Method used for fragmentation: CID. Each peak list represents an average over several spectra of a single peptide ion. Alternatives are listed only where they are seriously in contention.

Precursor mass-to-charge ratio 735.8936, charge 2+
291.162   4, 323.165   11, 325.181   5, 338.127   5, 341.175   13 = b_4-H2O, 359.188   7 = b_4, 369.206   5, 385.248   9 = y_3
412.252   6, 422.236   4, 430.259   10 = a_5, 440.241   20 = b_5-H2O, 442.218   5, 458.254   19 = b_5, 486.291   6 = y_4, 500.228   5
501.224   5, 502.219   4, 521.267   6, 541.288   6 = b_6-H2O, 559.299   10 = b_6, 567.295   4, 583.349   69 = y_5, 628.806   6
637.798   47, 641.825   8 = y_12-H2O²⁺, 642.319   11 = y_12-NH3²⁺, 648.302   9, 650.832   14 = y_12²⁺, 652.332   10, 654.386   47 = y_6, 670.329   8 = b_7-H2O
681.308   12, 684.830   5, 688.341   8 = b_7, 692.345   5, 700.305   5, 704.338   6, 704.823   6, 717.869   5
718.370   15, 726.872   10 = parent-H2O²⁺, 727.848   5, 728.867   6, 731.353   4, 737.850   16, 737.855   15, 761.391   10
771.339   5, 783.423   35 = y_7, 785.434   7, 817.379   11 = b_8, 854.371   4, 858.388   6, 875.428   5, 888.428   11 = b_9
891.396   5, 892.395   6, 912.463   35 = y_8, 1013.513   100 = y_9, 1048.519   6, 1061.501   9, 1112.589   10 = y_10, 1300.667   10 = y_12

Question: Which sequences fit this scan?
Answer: {"AVSTVTEEAPTPLR": "99%"}

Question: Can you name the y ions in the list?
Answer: y3, y4, y5, y6, y7, y8, y9, y10 and y12.

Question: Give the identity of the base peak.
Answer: At m/z 1013.513 the ion is y_9, which denotes the last 9 residues (TEEAPTPLR), charge 1+.